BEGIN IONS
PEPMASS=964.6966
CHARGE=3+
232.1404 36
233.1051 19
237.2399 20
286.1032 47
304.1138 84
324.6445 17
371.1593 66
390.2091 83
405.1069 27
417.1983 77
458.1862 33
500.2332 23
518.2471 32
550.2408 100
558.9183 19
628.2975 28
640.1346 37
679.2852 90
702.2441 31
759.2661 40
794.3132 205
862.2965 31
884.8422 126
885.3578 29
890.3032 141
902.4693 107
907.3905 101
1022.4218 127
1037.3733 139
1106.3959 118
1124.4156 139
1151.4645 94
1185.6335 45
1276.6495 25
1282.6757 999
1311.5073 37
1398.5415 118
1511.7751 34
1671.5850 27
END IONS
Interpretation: DGYHDNGMFSPSGESC(cam)EDIDEC(cam)GTGR (99%)
Precursor mass error: -0.9 ppm
Intensity explained: 53%
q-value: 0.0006
Species: Homo sapiens
Order not shown by the fragments: D1-N6, P11-E14, G23-T24, G25-R26
Peaks accounted for: 232.1404: y2 +GR, 390.2091: y4 +GT, 550.2408: y5 +C(cam), 679.2852: y6 +E, 794.3132: y7 +D, 907.3905: y8 +I, 1022.4218: y9 +D, 1151.4645: y10 +E, 1311.5073: y11 +C(cam), 1398.5415: y12 +S, 884.8422: y16²⁺, 702.2441: b6, 759.2661: b7 +G, 890.3032: b8 +M, 1037.3733: b9 +F, 1124.4156: b10 +S, 1106.3959: b10-H2O, 862.2965: b16-H2O²⁺, 371.1593: PSGE internal, 405.1069: C(cam)ED internal, 458.1862: PSGES internal

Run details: Sample origin: Homo sapiens. Sample conditions: material: cerebrospinal fluid. The enzyme used for digestion was trypsin. Instrument of acquisition: Q Exactive. Processing: isotope clusters collapsed and converted to charge 1; other peaks left as measured.